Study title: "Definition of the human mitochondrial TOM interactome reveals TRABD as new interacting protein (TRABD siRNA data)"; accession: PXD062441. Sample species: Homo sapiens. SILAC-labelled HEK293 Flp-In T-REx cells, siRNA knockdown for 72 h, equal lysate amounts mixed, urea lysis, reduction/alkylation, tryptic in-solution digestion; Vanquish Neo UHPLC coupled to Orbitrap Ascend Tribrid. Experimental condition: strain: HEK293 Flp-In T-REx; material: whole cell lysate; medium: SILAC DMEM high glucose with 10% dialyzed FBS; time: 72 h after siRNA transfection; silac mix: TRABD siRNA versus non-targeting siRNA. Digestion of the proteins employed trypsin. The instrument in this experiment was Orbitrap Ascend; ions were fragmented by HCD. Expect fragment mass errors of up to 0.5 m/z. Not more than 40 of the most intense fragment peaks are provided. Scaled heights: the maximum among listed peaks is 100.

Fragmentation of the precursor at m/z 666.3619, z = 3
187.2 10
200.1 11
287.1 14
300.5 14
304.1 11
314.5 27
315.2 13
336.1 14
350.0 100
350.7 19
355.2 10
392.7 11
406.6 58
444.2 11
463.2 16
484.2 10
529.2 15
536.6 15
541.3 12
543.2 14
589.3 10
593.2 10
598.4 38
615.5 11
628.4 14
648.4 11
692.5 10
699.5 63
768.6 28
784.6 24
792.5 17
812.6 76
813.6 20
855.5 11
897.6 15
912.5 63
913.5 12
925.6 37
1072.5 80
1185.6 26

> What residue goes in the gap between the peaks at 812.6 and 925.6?
They sit 113.0 apart, and that matches leucine or isoleucine (L/I) (residue mass 113.1).

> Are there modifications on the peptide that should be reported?
Yes, it is modified: a heavy SILAC label on R2, carbamidomethylation on C9 and a heavy SILAC label on K19.

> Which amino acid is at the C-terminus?
K, that is, lysine.

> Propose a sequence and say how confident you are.
HR[Label:13C(6)15N(4)]PQVAIIC[Carbamidomethyl]GSGLGGLTDK[Label:13C(6)15N(2)]
Confidence in the match: 0.99
Other possibilities: nothing close

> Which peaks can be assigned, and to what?
304.1 b(2)
350.0 b(6)(2+)
406.6 b(7)(2+)
484.2 y(4)
529.2 b(4)
541.3 y(5)
543.2 b(9)(2+) or b(16)(3+)
593.2 y(12)(2+)
598.4 y(6)
615.5 b(11)(2+)
628.4 b(5)
699.5 b(6)
768.6 y(8)
812.6 b(7)
813.6 b(7) iso1
855.5 y(9)
897.6 a(8)
912.5 y(10)
913.5 y(10) iso1
925.6 b(8)
1072.5 y(11)
1185.6 y(12)

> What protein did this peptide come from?
Purine nucleoside phosphorylase (PNP, P00491), residues 23 to 41.

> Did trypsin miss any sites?
None were missed.